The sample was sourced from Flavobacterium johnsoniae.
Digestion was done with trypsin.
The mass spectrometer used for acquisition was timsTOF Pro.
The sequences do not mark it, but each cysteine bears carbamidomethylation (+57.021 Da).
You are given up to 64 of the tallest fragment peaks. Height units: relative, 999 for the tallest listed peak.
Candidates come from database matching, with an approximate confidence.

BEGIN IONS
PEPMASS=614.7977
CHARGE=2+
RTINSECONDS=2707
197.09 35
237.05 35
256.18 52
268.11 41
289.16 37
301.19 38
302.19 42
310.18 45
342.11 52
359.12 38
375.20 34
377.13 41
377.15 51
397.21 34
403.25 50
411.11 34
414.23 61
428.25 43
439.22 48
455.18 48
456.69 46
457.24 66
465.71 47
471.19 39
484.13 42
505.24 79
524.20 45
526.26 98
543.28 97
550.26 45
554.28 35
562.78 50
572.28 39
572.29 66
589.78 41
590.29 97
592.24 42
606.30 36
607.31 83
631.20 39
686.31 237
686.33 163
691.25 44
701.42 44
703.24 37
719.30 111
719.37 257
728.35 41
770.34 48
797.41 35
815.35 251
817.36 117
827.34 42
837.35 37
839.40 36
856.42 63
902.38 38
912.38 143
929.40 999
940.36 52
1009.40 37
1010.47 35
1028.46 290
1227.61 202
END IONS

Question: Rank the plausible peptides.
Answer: SLVNEDNFYK
Assignment confidence: 0.99

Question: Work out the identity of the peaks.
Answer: 310.18 (y2+) | 359.12 (int NED) | 377.15 (int DNF) | 397.21 (b4-NH3+) | 414.23 (b4+) | 456.69 (y7-NH3++) | 457.24 (y3+) | 543.28 (b5+) | 686.31 (y5+) | 815.35 (y6+) | 902.38 (b8-NH3+) | 912.38 (y7-NH3+) | 929.40 (y7+) | 1028.46 (y8+)

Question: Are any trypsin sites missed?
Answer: Count: 0.

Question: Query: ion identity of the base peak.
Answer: m/z 929.40 is y7+: the last 7 residues (NEDNFYK), charge 1+.

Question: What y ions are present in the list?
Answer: y2, y3, y5, y6, y7 and y8.